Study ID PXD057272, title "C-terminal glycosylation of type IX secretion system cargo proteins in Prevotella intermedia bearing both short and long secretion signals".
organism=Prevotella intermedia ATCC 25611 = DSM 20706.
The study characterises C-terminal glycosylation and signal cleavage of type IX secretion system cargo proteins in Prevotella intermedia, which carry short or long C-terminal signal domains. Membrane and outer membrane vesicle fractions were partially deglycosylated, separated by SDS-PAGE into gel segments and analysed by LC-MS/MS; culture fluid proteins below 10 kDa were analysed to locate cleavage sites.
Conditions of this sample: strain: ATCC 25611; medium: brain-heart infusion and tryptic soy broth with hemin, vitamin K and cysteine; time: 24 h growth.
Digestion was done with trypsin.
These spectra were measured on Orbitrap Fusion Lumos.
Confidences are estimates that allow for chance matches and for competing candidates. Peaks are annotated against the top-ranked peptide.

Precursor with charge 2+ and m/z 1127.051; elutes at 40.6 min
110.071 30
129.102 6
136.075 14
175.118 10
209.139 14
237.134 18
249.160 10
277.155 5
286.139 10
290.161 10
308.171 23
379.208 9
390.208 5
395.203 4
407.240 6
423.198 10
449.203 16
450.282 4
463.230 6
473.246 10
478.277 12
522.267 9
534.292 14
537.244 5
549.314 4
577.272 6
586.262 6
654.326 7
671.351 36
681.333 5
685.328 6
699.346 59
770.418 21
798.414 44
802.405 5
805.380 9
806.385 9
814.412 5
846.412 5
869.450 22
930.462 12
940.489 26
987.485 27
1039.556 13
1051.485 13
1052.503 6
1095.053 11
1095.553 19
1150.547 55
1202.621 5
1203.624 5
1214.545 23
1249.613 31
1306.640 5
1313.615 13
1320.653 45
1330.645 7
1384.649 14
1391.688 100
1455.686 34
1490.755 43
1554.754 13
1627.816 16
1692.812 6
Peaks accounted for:
mz,ion
175.118,y1
390.208,y3
537.244,y4
1051.485,y10
1214.545,y11
1313.615,y12
1384.649,y13
1455.686,y14
1554.754,y15
846.412,y16^2+
277.155,b2
449.203,b4
699.346,b6
798.414,b7
869.450,b8
940.489,b9
1039.556,b10
1202.621,b11
473.246,y4-64
802.405,y7-64
930.462,y9-64
987.485,y10-64
1150.547,y11-64
1249.613,y12-64
1320.653,y13-64
1391.688,y14-64
1490.755,y15-64
1627.816,y16-64
814.412,y16-64^2+
681.333,b6-18
249.160,a2
671.351,a6
770.418,a7
1095.053,precursor-64^2+
286.139,int IDG
308.171,int GLH
379.208,int HVAA
407.240,int GLHV
423.198,int DGLH
110.071,imm H
136.075,imm Y
1095.553,precursor-64^2+ 13C
1203.624,b11 13C
Leading candidate: YIDGLHVAAVYGGASIEM[Oxidation]QSR
Certainty: 99%
Modified residues: oxidation on M18
Chemical formula: C98H153N27O32S
Theoretical neutral mass: 2252.0896 Da
Share of listed intensity explained: 84%
Bonds covered: 12 of 20
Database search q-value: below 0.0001
Measured neutral mass: 2252.087 Da